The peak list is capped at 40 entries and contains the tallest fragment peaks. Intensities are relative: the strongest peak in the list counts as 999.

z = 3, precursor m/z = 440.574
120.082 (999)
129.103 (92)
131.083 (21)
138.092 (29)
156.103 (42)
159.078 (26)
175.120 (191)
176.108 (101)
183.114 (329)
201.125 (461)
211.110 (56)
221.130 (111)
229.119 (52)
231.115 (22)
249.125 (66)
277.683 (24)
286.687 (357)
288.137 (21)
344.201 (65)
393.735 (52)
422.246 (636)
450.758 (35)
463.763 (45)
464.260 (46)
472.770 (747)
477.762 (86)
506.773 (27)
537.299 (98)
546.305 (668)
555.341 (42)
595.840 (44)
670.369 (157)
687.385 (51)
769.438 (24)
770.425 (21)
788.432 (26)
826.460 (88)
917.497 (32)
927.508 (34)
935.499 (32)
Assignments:
  120.082 immonium F
  131.083 int(TG-28)
  159.078 int(TG)
  175.120 y1
  201.125 a2
  211.110 b2-18
  221.130 int(FT-28)
  229.119 b2
  231.115 int(FT-18)
  249.125 int(FT)
  286.687 y4^2
  344.201 y5^2
  393.735 y6^2
  422.246 y7^2
  463.763 y8-18^2
  464.260 y8-17^2
  472.770 y8^2
  537.299 y9-18^2
  546.305 y9^2
  555.341 y4-17
  595.840 y10^2
  670.369 y5-17
  769.438 y6-17
  826.460 y7-17
  927.508 y8-17
Putative peptide: EVFTGVDQLRR
Confidence: 99%
Modified residues: none
Formula: C57H94N18O18
Cleavages seen: 8 of 10
Source protein: Eukaryotic translation initiation factor 3 subunit M (LOC113508254, A0A7E5X1G5)
Residues: 141-151
Taxon: Trichoplusia ni
Precursor neutral mass: 1318.700 Da
Order taken from the database: Q8-R10

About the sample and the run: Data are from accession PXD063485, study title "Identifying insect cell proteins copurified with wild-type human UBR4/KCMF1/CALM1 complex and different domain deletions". The sample derives from Trichoplusia ni. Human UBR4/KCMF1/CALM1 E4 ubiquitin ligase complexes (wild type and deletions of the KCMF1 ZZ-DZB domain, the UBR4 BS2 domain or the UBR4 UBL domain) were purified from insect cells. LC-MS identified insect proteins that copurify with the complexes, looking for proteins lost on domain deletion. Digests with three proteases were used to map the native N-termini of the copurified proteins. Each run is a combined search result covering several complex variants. Sample details: strain: High Five cells; material: purified recombinant human UBR4/KCMF1/CALM1 complex with copurified insect proteins; extract: HisTrap affinity and size-exclusion purification. For digestion, trypsin was used. Spectra were acquired by HCD fragmentation; the instrument was Orbitrap Exploris 480.